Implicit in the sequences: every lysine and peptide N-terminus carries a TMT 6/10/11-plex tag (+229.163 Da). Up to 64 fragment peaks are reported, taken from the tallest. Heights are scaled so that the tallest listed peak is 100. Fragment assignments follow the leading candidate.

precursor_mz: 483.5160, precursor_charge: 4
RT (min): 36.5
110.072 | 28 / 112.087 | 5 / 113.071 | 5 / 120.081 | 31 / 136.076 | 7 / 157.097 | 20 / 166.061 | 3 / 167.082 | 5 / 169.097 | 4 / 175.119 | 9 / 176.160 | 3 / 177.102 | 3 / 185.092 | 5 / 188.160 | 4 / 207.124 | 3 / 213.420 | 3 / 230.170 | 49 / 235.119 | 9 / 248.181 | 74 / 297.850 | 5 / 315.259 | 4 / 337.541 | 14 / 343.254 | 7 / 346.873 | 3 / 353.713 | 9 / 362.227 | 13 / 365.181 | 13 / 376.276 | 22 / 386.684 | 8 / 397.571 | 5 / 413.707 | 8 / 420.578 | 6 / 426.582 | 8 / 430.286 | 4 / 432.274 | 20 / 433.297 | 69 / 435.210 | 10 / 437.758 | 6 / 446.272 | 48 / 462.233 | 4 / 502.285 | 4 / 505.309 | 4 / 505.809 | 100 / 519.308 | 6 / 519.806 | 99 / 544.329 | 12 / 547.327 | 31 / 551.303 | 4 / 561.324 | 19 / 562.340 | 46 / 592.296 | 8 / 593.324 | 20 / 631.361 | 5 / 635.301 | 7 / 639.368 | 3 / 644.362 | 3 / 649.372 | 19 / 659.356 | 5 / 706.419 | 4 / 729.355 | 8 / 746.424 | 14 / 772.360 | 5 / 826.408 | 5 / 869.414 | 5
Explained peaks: b7++ at 519.806, y2 at 433.297, intact tag at 230.170, b6++ at 446.272, y3 at 562.340, imm. F at 120.081, imm. H at 110.072, y1 at 376.276, b8++ at 593.324, int(PS-CO) at 157.097, y4 at 649.372, y5 at 746.424, b4++ at 362.227, y3-H2O at 544.329, b4-NH3++ at 353.713, b1 at 343.254, b6-NH3++ at 437.758, y4-H2O at 631.361, int(PS) at 185.092, b6+++ at 297.850, imm. R-NH3 at 112.087, int(PS-H2O) at 167.082, b4-NH3 at 706.419, b2 at 430.286, int(PA) at 169.097, a1 at 315.259, b7+++ at 346.873
Assignment: LSHRPAFM(ox)PSEGK - high, 99%
Theoretical neutral mass: 1930.0500 Da
Explained intensity: 56%
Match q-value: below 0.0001
From protein: Actinin alpha 3 (ACTN3, E7D103)
Species: Equus caballus
Residues the ladder does not order: H3-R4, P5-A6

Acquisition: Sampled organism(s): Equus caballus. Recorded for this sample: strain: Warmblood; material: gluteus medius muscle; mixed groups: myofibrillar myopathy and control horses in one TMT10 set; extract: RIPA buffer protein extract, tryptic peptides. Protease used: trypsin. MS/MS acquired on Q Exactive HF.